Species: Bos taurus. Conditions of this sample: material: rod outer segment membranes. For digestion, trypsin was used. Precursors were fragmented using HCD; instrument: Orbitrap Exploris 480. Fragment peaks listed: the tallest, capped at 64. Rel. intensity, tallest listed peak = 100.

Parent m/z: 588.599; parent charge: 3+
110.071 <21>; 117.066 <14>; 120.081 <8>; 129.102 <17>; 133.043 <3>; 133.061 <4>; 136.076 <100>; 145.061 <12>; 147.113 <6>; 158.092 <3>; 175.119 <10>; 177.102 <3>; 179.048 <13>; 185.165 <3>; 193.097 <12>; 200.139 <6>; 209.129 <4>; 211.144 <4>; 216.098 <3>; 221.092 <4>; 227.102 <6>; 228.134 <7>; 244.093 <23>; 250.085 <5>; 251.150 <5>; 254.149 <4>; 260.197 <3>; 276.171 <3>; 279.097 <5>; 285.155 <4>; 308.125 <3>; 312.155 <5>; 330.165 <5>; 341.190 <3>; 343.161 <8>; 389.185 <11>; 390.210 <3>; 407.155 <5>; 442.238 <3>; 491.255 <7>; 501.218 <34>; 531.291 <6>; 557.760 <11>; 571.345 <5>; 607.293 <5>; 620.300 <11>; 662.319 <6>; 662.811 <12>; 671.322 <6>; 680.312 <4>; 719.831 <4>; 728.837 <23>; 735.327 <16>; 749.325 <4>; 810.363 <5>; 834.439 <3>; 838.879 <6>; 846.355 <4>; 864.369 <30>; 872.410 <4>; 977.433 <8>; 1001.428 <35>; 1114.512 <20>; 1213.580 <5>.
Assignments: immonium H (110.071), a2 (117.066), immonium Y (136.076), b2 (145.061), y1-17 (158.092), y1 (175.119), internal GY-28 (193.097), internal QV-28 (200.139), internal TN (216.098), internal GY (221.092), internal QV (228.134), internal DQ (244.093), internal LH (251.150), internal YD (279.097), b3 (308.125), internal DQV (343.161), y3 (390.210), internal YDQ (407.155), y4 (491.255), y8^2 (501.218), y9^2 (557.760), y10^2 (607.293), y5 (620.300), y11-18^2 (662.319), y11-17^2 (662.811), y11^2 (671.322), y12-18^2 (719.831), y12^2 (728.837), y6 (735.327), y13^2 (810.363), y14^2 (838.879), y7-18 (846.355), y7 (864.369), y8 (1001.428), y9 (1114.512), y10 (1213.580)
Peptide: SGYDQVLHEDETTNR
Match probability: 99%
PTMs: none
Molecular formula: C72H110N22O30
Intensity explained: 76%
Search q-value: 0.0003
Taxon: Bos taurus
Neutral mass: 1762.775 Da
Peptide ends: one end was not made by the enzyme
Order not shown by the fragments: T13-N14